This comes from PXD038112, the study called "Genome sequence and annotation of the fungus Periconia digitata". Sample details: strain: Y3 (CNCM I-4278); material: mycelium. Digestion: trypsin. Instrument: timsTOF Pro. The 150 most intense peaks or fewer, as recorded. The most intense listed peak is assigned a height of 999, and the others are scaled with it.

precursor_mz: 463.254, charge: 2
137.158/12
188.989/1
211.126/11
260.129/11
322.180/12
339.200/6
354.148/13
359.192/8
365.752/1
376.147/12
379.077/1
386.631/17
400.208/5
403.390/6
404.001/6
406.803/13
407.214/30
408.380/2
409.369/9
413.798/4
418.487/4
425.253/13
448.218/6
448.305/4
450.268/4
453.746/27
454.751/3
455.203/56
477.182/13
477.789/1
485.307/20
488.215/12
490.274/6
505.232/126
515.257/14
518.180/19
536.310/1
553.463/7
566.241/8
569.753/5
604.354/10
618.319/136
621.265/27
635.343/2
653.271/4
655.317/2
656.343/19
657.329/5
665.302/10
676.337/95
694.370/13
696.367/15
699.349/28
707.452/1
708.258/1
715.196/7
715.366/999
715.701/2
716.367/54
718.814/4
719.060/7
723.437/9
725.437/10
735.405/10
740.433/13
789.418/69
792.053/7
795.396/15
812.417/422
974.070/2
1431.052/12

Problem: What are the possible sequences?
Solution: LPPIGEGSR
Confidence: 0.99

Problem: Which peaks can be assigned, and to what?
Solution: 448.22 -> y4, 488.22 -> y5-NH3, 505.23 -> y5, 618.32 -> y6, 715.37 -> y7, 716.37 -> y7 13C, 795.40 -> y8-NH3, 812.42 -> y8

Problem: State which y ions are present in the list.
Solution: y4, y5, y6, y7 and y8.

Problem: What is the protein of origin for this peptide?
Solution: Meiotically up-regulated protein Msb1/Mug8 domain-containing protein (PDIGIT_LOCUS4572, A0A9W4UC31), residues 432 to 440.